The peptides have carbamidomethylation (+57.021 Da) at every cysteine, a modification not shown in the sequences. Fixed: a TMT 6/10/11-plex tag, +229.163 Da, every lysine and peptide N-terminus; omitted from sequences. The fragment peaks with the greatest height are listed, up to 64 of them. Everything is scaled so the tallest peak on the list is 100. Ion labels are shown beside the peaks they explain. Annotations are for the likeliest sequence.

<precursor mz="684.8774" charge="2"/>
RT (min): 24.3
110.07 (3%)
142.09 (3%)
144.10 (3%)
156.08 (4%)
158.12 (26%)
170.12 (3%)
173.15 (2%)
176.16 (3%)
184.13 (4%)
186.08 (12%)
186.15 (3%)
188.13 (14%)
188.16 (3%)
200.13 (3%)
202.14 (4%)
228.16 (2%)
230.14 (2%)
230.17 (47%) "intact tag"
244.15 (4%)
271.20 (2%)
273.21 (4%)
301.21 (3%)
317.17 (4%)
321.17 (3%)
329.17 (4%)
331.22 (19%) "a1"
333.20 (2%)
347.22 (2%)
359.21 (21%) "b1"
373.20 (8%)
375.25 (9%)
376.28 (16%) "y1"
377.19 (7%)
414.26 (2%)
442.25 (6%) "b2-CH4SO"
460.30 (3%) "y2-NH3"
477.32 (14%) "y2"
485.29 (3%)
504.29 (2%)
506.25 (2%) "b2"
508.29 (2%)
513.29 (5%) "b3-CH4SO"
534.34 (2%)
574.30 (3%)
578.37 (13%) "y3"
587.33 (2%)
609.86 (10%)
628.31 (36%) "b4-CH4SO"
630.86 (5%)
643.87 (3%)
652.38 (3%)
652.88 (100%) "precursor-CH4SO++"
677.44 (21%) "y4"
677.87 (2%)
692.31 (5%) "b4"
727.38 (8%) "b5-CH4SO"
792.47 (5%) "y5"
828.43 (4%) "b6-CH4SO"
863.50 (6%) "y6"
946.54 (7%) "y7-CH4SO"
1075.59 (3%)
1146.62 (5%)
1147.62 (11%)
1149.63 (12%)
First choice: EM(ox)ADVTTK - 99%
PTMs: oxidation on M2
Chemical formula: C52[13C]8H103N11[15N]2O20S
Cleavages seen: 7 of 7
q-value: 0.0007
Protein's organism: Mus musculus

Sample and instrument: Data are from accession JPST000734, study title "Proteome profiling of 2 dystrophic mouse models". The origin of the sample is Mus musculus. Conditions of this sample: strain: C57BL/6 background; material: tibialis anterior muscle; health: mixed: healthy and Duchenne muscular dystrophy models; time: 16 weeks of age; multiplexed genotypes: wild type, mdx, mdx52 (3 mice each); fraction: IEF fraction 35. Digest: trypsin. Fragment spectra were generated by HCD and measured on Q Exactive.